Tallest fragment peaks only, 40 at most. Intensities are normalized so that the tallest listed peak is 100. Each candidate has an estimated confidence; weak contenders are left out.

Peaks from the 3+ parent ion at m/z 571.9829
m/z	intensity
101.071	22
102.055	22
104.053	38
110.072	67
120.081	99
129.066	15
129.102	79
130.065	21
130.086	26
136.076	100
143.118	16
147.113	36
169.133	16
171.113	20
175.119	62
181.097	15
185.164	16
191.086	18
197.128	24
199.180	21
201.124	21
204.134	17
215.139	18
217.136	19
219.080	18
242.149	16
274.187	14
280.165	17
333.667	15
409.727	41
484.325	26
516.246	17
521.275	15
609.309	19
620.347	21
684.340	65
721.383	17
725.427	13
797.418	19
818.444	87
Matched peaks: 147.113 [y1], 204.134 [y2], 521.275 [y5], 620.347 [y6], 818.444 [y8], 409.727 [y8++], 219.080 [b2], 684.340 [b7], 797.418 [b8], 129.102 [y1-H2O], 130.086 [y1-NH3], 191.086 [a2], 516.246 [internal PTVSM], 104.053 [immonium M]
Peptide call: M[Oxidation]APAPTVLVPTVSMVGK 99%
Mods: oxidation on M1 | Elemental formula: C76H132N18O22S2 | Theoretical neutral mass: 1712.9205 Da | Bond coverage: 8 of 16 | From protein: RNA-binding protein 25 (RBM25, P49756) | Position in protein: 47-63 | Taxon: Homo sapiens | Residues the ladder does not order: M1-A2, P3-V7, P10-T11, S13-V15

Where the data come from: Sample from Homo sapiens. Recorded for this sample: strain: primary erythroid progenitor (CFU-E) cells; material: whole cell lysate; clinical group: healthy donor; treatment: unstimulated, growth factor deprived; method: label-free LC-MS/MS, Q Exactive. Ions fragmented via HCD.